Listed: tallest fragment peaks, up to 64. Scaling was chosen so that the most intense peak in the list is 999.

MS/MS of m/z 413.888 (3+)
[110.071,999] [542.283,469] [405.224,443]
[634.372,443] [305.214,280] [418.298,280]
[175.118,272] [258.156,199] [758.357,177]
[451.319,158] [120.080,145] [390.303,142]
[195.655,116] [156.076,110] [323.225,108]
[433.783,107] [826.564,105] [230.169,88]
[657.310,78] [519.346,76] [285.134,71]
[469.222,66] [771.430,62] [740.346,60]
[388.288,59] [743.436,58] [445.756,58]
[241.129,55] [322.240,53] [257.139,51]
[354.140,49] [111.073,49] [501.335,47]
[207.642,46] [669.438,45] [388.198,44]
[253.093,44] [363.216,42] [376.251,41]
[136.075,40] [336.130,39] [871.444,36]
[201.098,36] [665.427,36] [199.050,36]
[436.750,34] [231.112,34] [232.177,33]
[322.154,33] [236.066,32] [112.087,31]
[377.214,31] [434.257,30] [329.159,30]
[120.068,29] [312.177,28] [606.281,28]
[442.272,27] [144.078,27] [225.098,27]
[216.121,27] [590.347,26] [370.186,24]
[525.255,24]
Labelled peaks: 110.071 [immonium H]; 542.283 [y4-CH4SO]; 405.224 [y3-CH4SO]; 634.372 [b3]; 305.214 [tag ion]; 418.298 [b1]; 175.118 [y1]; 258.156 [y2-CH4SO]; 758.357 [y6-CH4SO]; 120.080 [immonium F]; 390.303 [a1]; 657.310 [y5-CH4SO]; 519.346 [b2]; 469.222 [y3]; 771.430 [b4]; 743.436 [a4]; 354.140 [TDH internal]; 111.073 [immonium H 13C]; 501.335 [b2-H2O]; 336.130 [TDH-H2O internal]; 322.154 [y2]; 112.087 [immonium R-NH3]; 377.214 [b4-H2O++]; 606.281 [y4]
Likeliest peptide: [TMTpro]-ITDHFM[Oxidation]R (99%)
Chemical formula: C48[13C]7H87N13[15N]2O15S; Matched intensity: 68%; Bond coverage: 6 of 6; Source protein: Poly(ADP-ribose) glycohydrolase (Parg, O88622); Protein positions: 403-409; Taxon: Mus musculus; Neutral mass: 1238.642 Da; Stretches of unproven order: none

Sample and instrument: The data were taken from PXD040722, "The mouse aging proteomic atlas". Organism(s): Mus musculus. Sample conditions: strain: C57BL/6J; genotype: wild type; mixed in run: ages 6, 15, 24 and 30 months. The protease here was trypsin. Recorded on Orbitrap Fusion Lumos.